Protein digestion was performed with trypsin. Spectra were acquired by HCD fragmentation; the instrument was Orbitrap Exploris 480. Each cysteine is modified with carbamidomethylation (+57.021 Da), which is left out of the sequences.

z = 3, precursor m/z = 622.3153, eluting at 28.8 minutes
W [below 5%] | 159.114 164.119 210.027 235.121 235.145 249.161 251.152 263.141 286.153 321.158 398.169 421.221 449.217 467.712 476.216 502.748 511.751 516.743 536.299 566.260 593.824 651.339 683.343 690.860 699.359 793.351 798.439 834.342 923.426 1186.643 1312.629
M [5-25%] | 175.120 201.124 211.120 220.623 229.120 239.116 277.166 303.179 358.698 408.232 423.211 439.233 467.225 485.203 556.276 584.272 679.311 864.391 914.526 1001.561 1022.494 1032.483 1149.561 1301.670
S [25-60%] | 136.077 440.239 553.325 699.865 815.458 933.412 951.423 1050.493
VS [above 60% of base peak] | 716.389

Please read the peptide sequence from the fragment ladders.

Precursor neutral mass is 1863.924 Da (m/z 622.3153, charge state 3+).

y-ion ladder, read starting at the C-terminus, from H2O plus a proton (19.018):
y1 175.120: +156.102 = R
y2 303.179: +128.059 = Q
y3 440.239: +137.060 = H
y4 553.325: +113.086 = L/I
y5 716.389: +163.064 = Y
y6 815.458: +99.069 = V
y7 914.526: +99.068 = V
y8 1001.561: +87.035 = S
y? 1186.643: +185.082 = a gap that may be A + N, or G + Q (this step gives no order)
y? 1301.670: +115.027 = perhaps D
Between the last y ion and the whole peptide (MH+): 563.26 = an unresolved gap

We read the b series from the N-terminus, starting from a proton (1.007):
b2 229.120: +228.113 = a gap that may be D + L/I, or E + V, or M + P (this step gives no order)
b4 467.225: +238.105 = a gap that may be H + T (this step gives no order)
b6 679.311: +212.086 = a gap that may be D + P (this step gives no order)
b? 793.351: +114.040 = perhaps N, or G + G
b? 864.391: +71.040 = A
b? 951.423: +87.032 = S
b? 1050.493: +99.070 = V
b? 1149.561: +99.068 = V
b? 1312.629: +163.068 = Y

Between the cleavages of b 467.225 and y 1301.670, by the precursor mass: 97.04 = P

Sequence with mass gaps: (228.113 Da)(238.105 Da)P(115.027 Da)(114.040 Da)ASVVYLHQR. Any L could be I.

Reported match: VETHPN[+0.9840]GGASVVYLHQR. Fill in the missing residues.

228.113: VE, 228.111 by calculation
238.105: TH, 238.107 by calculation
115.027: N[+0.9840], 115.027 by calculation
114.040: GG, 114.043 by calculation
Peptide mass: 1863.923 Da (calculated).

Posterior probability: 99%
Labelled peaks:
136.077 → imm(Y)
175.120 → y1
201.124 → a2
211.120 → internal TH-CO
220.623 → y3²⁺
229.120 → b2
235.121 → internal HP
235.145 → internal VY-CO
239.116 → internal TH
251.152 → internal LH
263.141 → internal VY
277.166 → y4²⁺
286.153 → y2-NH3
303.179 → y2
358.698 → y5²⁺
398.169 → internal PN[+0.9840]GGA
408.232 → y6²⁺
423.211 → y3-NH3
439.233 → a4
440.239 → y3
449.217 → b4-H2O
467.225 → b4
476.216 → b10²⁺
485.203 → internal PN[+0.9840]GGAS
516.743 → b11-H2O²⁺
536.299 → y4-NH3
553.325 → y4
593.824 → y11²⁺
651.339 → y12²⁺
679.311 → b6
690.860 → y13-H2O²⁺
699.359 → y5-NH3
699.865 → y13²⁺
716.389 → y5
793.351 → b8
798.439 → y6-NH3
815.458 → y6
864.391 → b9
914.526 → y7
923.426 → a10
933.412 → b10-H2O
951.423 → b10
1001.561 → y8
1022.494 → a11
1032.483 → b11-H2O
1050.493 → b11
1149.561 → b12
1186.643 → y11
1301.670 → y12
1312.629 → b13